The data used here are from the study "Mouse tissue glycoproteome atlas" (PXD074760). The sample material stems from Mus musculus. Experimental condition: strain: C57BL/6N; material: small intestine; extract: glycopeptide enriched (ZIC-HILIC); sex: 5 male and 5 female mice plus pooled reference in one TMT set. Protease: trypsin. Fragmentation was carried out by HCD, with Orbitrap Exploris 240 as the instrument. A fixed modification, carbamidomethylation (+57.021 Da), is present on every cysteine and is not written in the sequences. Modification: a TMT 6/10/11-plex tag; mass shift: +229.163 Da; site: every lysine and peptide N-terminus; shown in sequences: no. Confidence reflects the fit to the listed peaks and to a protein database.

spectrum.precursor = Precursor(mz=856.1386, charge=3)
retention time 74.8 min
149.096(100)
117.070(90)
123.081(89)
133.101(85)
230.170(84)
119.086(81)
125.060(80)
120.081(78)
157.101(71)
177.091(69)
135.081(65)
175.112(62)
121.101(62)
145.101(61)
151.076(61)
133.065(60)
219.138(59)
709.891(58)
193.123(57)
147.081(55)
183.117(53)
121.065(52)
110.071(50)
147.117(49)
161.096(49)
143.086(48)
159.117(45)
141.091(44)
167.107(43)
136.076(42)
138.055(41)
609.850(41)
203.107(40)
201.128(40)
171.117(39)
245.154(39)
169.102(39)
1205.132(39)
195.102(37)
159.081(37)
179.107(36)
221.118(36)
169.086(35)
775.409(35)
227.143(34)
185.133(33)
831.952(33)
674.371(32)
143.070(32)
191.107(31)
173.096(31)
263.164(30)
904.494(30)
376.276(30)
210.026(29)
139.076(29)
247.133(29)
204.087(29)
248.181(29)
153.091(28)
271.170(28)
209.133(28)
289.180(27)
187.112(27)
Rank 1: AMKGVGTDEAMLIEILCTR
Confidence: 0.90
Molecular formula: C104[13C]8H194N26[15N]2O33S3 | Calculated mass: 2565.3734 Da | Matched intensity: 10% | Source protein: Annexin A13 (Anxa13, Q99JG3)
Peak annotations: 230.170 is intact tag; 709.891 is b10++; 609.850 is b8++; 775.409 is b11++; 831.952 is b12++; 674.371 is b9++; 904.494 is y7+